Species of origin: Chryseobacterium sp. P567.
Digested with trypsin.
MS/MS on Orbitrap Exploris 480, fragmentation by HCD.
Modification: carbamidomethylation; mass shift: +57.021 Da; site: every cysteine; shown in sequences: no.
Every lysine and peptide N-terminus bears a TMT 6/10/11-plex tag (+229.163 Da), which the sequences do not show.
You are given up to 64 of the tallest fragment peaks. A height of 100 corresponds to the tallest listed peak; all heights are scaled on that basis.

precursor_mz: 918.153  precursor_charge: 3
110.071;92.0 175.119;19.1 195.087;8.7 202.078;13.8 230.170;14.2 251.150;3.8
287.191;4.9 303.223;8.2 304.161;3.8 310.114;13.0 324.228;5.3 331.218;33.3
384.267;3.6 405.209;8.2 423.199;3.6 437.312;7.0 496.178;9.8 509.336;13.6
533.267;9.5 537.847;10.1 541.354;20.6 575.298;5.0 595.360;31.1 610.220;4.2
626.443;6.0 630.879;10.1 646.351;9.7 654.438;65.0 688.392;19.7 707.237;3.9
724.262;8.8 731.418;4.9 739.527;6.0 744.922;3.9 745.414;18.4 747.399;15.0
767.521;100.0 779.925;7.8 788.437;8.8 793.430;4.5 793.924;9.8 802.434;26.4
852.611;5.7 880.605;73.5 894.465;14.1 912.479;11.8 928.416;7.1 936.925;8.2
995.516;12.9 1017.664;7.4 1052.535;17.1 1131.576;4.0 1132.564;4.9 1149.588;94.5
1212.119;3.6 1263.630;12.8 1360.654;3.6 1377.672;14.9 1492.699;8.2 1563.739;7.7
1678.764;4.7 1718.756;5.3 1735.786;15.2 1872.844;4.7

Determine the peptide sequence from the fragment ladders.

The precursor at m/z 918.153, charge 3+, has a neutral mass of 2751.437 Da.

y ladder (C-terminus first), start = water + proton (19.018):
y1 175.119: +156.101 = R
y2 304.161: +129.042 = E
y3 405.209: +101.048 = T
y4 533.267: +128.058 = Q
y5 646.351: +113.084 = L/I
y6 747.399: +101.048 = T
y7 894.465: +147.066 = F
y8 995.516: +101.051 = T
y9 1052.535: +57.019 = G
y10 1149.588: +97.053 = P
y11 1263.630: +114.042 = N
y12 1377.672: +114.042 = N
y13 1492.699: +115.027 = D
y14 1563.739: +71.040 = A
y15 1678.764: +115.025 = D
y16 1735.786: +57.022 = G
y17 1872.844: +137.058 = H
Going from the last y ion to the whole peptide (MH+): 879.60 = a stretch of undetermined residues

b series, read from the N-terminus, beginning at a proton (1.007):
b1 331.218: +330.211 = T with the terminal +229.16
b3 541.354: +210.136 = possibly L/I + P
b4 654.438: +113.084 = L/I
b5 767.521: +113.083 = L/I
b6 880.605: +113.084 = L/I
b7 1017.664: +137.059 = H

The steps fix T[210.136]LLLHGDADNNPGTFTLQTER, where a mass stands for residues that they leave open. L = Leu or Ile.

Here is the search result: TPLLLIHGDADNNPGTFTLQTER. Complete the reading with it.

210.136 = PL (calculated 210.137)
Total: 2751.439 Da calculated, 2751.437 Da from the precursor.

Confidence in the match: 99%
Peaks accounted for: 175.12 (y(1) +R), 304.16 (y(2) +E), 405.21 (y(3) +T), 533.27 (y(4) +Q), 646.35 (y(5) +L), 747.40 (y(6) +T), 894.47 (y(7) +F), 995.52 (y(8) +T), 1052.54 (y(9) +G), 1149.59 (y(10) +P), 575.30 (y(10)++), 1263.63 (y(11) +N), 1377.67 (y(12) +N), 1492.70 (y(13) +D), 1563.74 (y(14) +A), 1678.76 (y(15) +D), 1735.79 (y(16) +G), 1872.84 (y(17) +H), 936.93 (y(17)++), 331.22 (b(1) +T), 541.35 (b(3) +PL), 654.44 (b(4) +L), 767.52 (b(5) +L), 880.61 (b(6) +I), 1017.66 (b(7) +H), 509.34 (b(7)++), 537.85 (b(8)++ +G), 595.36 (b(9)++ +D), 630.88 (b(10)++ +A), 688.39 (b(11)++ +D), 745.41 (b(12)++ +N), 802.43 (b(13)++ +N), 1131.58 (y(10)-H2O), 1132.56 (y(10)-NH3), 1360.65 (y(12)-NH3), 1718.76 (y(16)-NH3), 928.42 (y(17)-NH3++), 793.43 (b(13)-H2O++), 793.92 (b(13)-NH3++), 303.22 (a(1)), 626.44 (a(4)), 739.53 (a(5)), 852.61 (a(6)), 912.48 (prec-NH3+++), 195.09 (HG internal), 251.15 (IH internal), 310.11 (HGD internal), 324.23 (PLL internal), 423.20 (IHGD internal), 437.31 (PLLL internal), 110.07 (imm(H)), 230.17 (cleaved tag)